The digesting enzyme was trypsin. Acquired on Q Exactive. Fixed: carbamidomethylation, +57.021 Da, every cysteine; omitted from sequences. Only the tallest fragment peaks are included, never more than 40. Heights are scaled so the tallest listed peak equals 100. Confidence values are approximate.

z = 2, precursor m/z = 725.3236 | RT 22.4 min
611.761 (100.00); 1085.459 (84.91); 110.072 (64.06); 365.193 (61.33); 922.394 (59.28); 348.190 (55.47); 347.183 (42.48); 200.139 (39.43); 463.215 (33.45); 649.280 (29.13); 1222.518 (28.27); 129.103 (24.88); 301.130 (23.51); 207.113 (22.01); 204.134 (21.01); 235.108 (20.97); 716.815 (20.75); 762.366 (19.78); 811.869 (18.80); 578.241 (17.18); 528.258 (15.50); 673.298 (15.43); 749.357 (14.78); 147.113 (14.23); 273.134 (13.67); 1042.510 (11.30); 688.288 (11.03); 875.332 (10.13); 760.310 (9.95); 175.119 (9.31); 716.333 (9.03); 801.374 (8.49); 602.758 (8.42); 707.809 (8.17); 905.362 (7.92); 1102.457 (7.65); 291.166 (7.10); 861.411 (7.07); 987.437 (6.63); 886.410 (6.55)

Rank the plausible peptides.
NIHYCIADDGSGK
Reliability: 99%
Next best: none found

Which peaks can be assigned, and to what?
imm. H: 110.072
y_1-H2O: 129.103
y_1: 147.113
a_2: 200.139
y_2: 204.134
internal HY-CO: 273.134
y_3: 291.166
internal HY: 301.130
b_3-H2O: 347.183
y_4: 348.190
b_3: 365.193
y_5: 463.215
b_4: 528.258
y_6: 578.241
y_11-H2O++: 602.758
y_11++: 611.761
y_7: 649.280
b_5: 688.288
precursor-NH3++: 716.815
y_8: 762.366
b_6: 801.374
y_9-NH3: 905.362
y_9: 922.394
b_8: 987.437
y_10: 1085.459
b_9: 1102.457
y_11: 1222.518

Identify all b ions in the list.
b3, b4, b5, b6, b8 and b9.

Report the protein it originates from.
Hexokinase (HXK, Q969A8), residues 447 to 459.

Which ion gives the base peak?
The peak at m/z 611.761 belongs to y_11++, i.e. the last 11 residues (HYCIADDGSGK), charge 2+.